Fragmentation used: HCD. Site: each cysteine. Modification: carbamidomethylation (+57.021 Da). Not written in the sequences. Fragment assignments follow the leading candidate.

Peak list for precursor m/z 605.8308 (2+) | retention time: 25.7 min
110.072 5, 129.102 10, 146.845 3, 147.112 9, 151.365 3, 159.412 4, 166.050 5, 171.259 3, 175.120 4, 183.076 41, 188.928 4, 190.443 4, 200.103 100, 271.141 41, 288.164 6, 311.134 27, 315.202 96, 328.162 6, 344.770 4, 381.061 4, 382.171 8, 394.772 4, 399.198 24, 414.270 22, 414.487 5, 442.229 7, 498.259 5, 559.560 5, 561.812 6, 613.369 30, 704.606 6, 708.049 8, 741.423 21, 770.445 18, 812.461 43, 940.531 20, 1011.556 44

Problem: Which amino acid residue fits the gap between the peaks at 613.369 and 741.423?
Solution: The gap is 128.054, which matches glutamine (Q), residue mass 128.059.

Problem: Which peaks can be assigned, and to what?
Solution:
  147.112 y1
  315.202 y3
  414.270 y4
  613.369 y6
  741.423 y7
  812.461 y8
  1011.556 y10
  200.103 b2
  271.141 b3
  399.198 b4
  129.102 y1-H2O
  183.076 b2-NH3
  382.171 b4-NH3
  328.162 int QAQ

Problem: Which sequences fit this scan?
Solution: AQAQAQAQVPAK 99%

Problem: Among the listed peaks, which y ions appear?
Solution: y1, y3, y4, y6, y7, y8 and y10.

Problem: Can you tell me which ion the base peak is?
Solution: The annotation at m/z 200.103 is b2, which stands for the first 2 residues (AQ), charge 1+.

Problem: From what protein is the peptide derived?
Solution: CCR4-NOT transcription complex subunit 1 (CNOT1, A5YKK6), residues 1018 to 1029.

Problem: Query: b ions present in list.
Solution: b2, b3 and b4.